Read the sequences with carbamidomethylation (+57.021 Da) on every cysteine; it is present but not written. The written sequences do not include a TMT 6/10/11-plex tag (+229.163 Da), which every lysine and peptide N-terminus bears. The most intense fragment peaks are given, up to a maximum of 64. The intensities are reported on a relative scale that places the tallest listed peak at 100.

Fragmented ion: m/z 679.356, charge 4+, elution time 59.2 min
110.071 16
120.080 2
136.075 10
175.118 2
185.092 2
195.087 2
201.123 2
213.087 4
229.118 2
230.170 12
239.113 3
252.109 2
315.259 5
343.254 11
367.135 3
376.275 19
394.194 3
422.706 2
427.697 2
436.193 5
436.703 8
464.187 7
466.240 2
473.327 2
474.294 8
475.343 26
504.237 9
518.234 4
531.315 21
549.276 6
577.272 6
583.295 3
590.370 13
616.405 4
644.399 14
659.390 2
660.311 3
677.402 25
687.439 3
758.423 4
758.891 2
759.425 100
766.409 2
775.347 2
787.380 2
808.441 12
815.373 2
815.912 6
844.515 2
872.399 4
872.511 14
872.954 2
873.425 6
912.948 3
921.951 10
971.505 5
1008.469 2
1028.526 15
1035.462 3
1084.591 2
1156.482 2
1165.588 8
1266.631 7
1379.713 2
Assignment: IMGLDLPDGGHLTHGYMSDVK
Chance of being right: 99%
Modifications: only the fixed ones | Chemical formula: C114[13C]8H194N28[15N]2O35S2 | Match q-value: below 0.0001 | Protein: Serine hydroxymethyltransferase, mitochondrial (Shmt2, Q9CZN7) | Protein positions: 161-181 | Organism: Mus musculus | Observed mass: 2713.395 Da | Stretches of unproven order: none
Identified fragments: {"y1": 376.275, "y2": 475.343, "y3": 590.370, "y4": 677.402, "y5": 808.441, "y6": 971.505, "y7": 1028.526, "y8": 1165.588, "y8++": 583.295, "y9": 1266.631, "y10": 1379.713, "y11++": 758.891, "y13++": 815.912, "y14++": 873.425, "y15++": 921.951, "b1": 343.254, "b2": 474.294, "b3": 531.315, "b4": 644.399, "b5": 759.425, "b6": 872.511, "b8": 1084.591, "y4-H2O": 659.390, "y15-H2O++": 912.948, "b13-H2O++": 766.409, "a1": 315.259, "a4": 616.405, "a6": 844.515, "internal PD-CO": 185.092, "internal GH": 195.087, "internal LD-CO": 201.123, "internal PD": 213.087, "internal LD": 229.118, "internal TH": 239.113, "internal GGH": 252.109, "internal DGGH": 367.135, "internal PDGGH": 464.187, "internal PDGGHL": 577.272, "imm H": 110.071, "imm Y": 136.075, "cleaved tag": 230.170}

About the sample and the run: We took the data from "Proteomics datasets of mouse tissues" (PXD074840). The biological material was derived from Mus musculus. The sample: strain: C57BL/6N; sex: male and female mixed in TMT set. Digestion protease: trypsin. Which instrument and fragmentation? Orbitrap Exploris 240 and HCD.